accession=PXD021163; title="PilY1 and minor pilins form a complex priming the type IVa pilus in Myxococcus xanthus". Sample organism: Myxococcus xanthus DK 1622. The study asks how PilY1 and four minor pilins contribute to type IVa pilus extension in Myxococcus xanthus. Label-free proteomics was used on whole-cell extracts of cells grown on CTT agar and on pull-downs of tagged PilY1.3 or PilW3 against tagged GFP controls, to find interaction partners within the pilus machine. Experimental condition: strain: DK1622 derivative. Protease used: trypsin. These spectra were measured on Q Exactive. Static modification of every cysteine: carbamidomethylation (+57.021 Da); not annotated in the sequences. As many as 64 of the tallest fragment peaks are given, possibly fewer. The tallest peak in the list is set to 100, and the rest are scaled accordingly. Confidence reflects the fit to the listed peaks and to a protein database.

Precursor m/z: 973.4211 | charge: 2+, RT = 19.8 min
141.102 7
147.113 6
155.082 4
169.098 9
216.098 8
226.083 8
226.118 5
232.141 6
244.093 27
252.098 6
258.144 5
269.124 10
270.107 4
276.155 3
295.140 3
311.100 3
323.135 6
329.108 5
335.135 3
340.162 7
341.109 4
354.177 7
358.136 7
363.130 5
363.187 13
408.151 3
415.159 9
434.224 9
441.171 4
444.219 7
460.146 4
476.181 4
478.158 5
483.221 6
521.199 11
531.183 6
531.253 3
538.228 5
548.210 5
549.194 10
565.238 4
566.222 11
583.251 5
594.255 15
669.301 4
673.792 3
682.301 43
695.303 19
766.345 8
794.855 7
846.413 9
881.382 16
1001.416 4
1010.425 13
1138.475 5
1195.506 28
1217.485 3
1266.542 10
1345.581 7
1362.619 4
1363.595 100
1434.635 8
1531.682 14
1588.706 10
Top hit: NENGPAPAGQEWTCASEK 0.99
Modified residues: only the fixed ones | Molecular formula: C80H120N24O31S | Theoretical neutral mass: 1944.8272 Da | Mass error: +0.2 ppm | Share of listed intensity explained: 79% | Backbone bonds with an ion: 16 of 17 | Neutral mass: 1944.828 Da
Peak assignments: internal-PA-28 (141.102) | y1 (147.113) | internal-GP (155.082) | internal-PA (169.098) | a2 (216.098) | b2-18 (226.083) | internal-GPA (226.118) | b2 (244.093) | y2-18 (258.144) | internal-NGP (269.124) | y2 (276.155) | internal-NGPA (340.162) | b3-17 (341.109) | internal-PAGQ (354.177) | b3 (358.136) | y3 (363.187) | b4 (415.159) | y4 (434.224) | internal-PAGQE (483.221) | b6-18 (565.238) | b6-17 (566.222) | b6 (583.251) | y5 (594.255) | internal-PAGQEW (669.301) | y12-17^2+ (673.792) | y12^2+ (682.301) | y6 (695.303) | y14^2+ (766.345) | y15^2+ (794.855) | y7 (881.382) | y8 (1010.425) | y9 (1138.475) | y10 (1195.506) | y11 (1266.542) | y12-18 (1345.581) | y12 (1363.595) | y13 (1434.635) | y14 (1531.682) | y15 (1588.706)